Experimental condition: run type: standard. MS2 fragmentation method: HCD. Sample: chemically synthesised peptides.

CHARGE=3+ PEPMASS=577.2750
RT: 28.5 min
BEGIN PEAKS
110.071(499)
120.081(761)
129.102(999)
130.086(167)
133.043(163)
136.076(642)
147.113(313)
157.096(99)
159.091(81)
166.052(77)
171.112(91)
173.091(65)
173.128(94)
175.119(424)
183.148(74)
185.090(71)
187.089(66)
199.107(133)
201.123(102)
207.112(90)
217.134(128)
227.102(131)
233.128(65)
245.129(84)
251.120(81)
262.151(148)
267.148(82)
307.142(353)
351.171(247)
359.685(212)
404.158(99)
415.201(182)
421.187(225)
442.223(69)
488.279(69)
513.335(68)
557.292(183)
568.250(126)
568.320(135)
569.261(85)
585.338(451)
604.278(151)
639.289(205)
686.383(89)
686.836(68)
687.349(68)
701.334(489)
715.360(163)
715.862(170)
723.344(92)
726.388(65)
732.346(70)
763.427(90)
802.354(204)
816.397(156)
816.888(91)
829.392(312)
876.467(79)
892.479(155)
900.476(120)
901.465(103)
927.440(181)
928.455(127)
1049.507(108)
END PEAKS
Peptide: PFRQGDQVYAFNC[+57.0215]K [near certain]
Modifications: carbamidomethylation on C13; Chemical formula: C77H112N22O22S; Mass error: -0.6 ppm; Cleavages seen: 10 of 13; Observed mass: 1728.803 Da; Residues the ladder does not order: R3-D6
Marked peaks: 129.102 is y(1)-H2O, 120.081 is immonium F, 136.076 is immonium Y, 701.334 is b(6), 307.142 is y(2), 147.113 is y(1), 829.392 is b(7), 351.171 is b(6)++, 421.187 is y(3), 639.289 is y(5), 802.354 is y(6), 415.201 is b(7)++, 130.086 is y(1)-NH3, 133.043 is immonium C(cam), 217.134 is a(2), 928.455 is b(8), 568.250 is y(4), 404.158 is y(3)-NH3, 816.888 is y(13)++, 245.129 is b(2)